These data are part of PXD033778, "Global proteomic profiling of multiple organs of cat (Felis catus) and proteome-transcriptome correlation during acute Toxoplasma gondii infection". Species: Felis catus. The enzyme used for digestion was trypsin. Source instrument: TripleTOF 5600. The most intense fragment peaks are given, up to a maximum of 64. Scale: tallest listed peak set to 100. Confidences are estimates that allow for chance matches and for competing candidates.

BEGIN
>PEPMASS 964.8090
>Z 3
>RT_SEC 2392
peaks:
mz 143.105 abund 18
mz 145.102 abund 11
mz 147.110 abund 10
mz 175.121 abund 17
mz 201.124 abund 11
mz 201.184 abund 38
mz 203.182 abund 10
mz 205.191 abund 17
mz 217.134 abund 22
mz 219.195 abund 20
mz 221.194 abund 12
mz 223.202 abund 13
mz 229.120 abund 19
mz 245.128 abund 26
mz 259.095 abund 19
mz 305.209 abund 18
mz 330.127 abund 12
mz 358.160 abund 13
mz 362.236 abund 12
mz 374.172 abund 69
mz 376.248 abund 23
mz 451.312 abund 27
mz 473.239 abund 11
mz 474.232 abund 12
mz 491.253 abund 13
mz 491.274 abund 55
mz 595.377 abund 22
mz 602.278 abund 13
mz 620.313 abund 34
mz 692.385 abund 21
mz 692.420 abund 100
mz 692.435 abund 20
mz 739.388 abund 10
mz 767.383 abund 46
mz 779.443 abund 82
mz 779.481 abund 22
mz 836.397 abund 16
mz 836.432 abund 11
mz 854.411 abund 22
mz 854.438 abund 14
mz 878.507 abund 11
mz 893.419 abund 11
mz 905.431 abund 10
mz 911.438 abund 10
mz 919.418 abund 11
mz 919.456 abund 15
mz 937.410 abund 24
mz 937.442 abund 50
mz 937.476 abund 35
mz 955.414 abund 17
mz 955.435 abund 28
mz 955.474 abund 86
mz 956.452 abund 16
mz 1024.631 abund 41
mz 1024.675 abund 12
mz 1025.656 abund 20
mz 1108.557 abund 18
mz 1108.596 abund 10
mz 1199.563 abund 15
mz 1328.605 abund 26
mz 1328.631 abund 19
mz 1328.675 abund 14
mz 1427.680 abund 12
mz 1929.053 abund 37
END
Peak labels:
217.134	internal PF-CO
245.128	internal PF
305.209	whole tag
330.127	internal VDD
358.160	internal EVE
376.248	b1+
451.312	y1+
473.239	internal PFEV
491.274	b2+
595.377	y3+
602.278	internal PFEVE
620.313	b3+
692.420	y4+
739.388	a4+
767.383	b4+
779.443	y5+
836.397	b5-H2O+
854.411	b5+
878.507	y6+
937.442	b6-H2O+
955.474	b6+
1108.596	y8+
1199.563	b8+
1328.631	b9+
1427.680	b10+
First choice: (itraq8)-ADEFSTPFEVEEVDDVSPGSK(itraq8) - confident, 99%
PTMs: an iTRAQ 8-plex tag on the N-terminus and an iTRAQ 8-plex tag on K21 | Share of listed intensity explained: 50% | Bond coverage: 15 of 20 | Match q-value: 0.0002 | From protein: IF rod domain-containing protein (SYNM, A0ABI7WH75) | Protein's organism: Felis catus | Neutral mass: 2891.405 Da